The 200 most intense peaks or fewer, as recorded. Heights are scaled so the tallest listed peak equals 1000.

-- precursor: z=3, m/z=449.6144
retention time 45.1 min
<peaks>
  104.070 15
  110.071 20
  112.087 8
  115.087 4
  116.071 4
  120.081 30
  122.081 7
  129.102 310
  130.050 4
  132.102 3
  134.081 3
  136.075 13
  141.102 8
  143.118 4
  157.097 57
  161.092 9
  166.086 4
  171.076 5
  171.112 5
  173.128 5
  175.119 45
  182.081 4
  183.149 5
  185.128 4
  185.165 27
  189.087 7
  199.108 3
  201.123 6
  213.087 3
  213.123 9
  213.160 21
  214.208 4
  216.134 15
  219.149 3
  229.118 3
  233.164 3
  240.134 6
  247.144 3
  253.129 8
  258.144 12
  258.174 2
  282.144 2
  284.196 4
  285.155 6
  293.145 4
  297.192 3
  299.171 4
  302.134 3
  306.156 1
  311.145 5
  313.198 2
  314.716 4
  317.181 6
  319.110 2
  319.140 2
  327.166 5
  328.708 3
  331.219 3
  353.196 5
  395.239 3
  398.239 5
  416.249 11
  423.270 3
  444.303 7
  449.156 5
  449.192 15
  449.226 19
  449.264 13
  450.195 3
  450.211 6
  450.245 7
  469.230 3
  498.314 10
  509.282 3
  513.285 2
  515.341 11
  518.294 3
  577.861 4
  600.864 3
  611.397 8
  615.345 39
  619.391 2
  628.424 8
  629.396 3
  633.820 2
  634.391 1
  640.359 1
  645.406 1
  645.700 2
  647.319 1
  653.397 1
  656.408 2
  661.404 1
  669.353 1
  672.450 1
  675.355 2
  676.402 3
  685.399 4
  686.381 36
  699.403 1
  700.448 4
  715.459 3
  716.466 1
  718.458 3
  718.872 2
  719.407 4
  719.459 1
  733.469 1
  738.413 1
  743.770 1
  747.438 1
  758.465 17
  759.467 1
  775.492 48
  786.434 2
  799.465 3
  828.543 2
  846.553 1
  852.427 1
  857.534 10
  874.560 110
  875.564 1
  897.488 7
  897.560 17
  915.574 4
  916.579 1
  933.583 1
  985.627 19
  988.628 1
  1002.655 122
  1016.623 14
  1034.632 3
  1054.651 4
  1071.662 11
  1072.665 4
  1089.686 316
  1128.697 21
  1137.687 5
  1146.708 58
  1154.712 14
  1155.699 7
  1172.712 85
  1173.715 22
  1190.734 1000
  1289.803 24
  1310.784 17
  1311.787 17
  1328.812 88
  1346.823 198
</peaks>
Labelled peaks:
y1	175.119
y2	331.219
y3	444.303
y4	515.341
y4++	258.174
y5	628.424
y5++	314.716
y6	775.492
y7	874.560
y8	1002.655
y9	1089.686
y10	1190.734
y11	1289.803
y11++	645.406
b2	157.097
b3	258.144
b7	719.407
b11	1172.712
y4-NH3	498.314
y5-NH3	611.397
y6-NH3	758.465
y7-NH3	857.534
y8-NH3	985.627
b3-H2O	240.134
b4-H2O	327.166
b11-H2O	1154.712
b11-H2O++	577.861
a2	129.102
p	1346.823
int. TS-CO	161.092
int. TS-H2O	171.076
int. VT-CO	173.128
int. LA	185.128
int. TS	189.087
int. VT	201.123
int. SK	216.134
int. VF-CO	219.149
int. VF	247.144
int. TSK-H2O	299.171
int. TSK	317.181
int. VTSK	416.249
Imm-R-NH3	112.087
Imm-F	120.081
y6-NH3 isotope	759.467
y7 isotope	875.564
b11 isotope	1173.715
Top hit: GVTSKVFLAIRR
Probability: 0.99
Mods: none | Chemical formula: C61H107N19O15 | Share of listed intensity explained: 78% | Bond coverage: 11 of 11 | Source protein: Stanniocalcin-1 (STC1, P52823) | Location: 102-113 | Order taken from the database: none

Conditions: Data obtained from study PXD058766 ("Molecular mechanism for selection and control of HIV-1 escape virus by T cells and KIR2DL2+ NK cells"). Species in the dataset: Homo sapiens and Human immunodeficiency virus 1. The study examines how HLA-C*12:02-restricted CD8+ T cells select an HIV-1 Pol escape mutant (PolV472A) and how KIR2DL2+ NK cells recognise cells infected with it. HLA class I immunopeptidomes were profiled from CD4.221-C*12:02 cells infected with wild-type NL4-3 or the PolV472A mutant virus, each sample split into odd and even HPLC fraction pools. HLA class I-peptide complexes immunoprecipitated with W6/32 from infected cells, acid-eluted, RP-HPLC pre-fractionated into odd/even pools; nanoLC C18 60 min gradient, Q Exactive HF-X DDA, HCD. Conditions of this sample: strain: CD4.221-C*12:02; material: B lymphoblastoid cells; treatment: HIV-1 NL4-3 infection; genotype: virus wild type; time: 3 days post infection; extract: HLA class I peptides (W6/32 immunoprecipitation); fraction: odd fraction pool. No enzymatic digestion preceded the measurement of these peptides.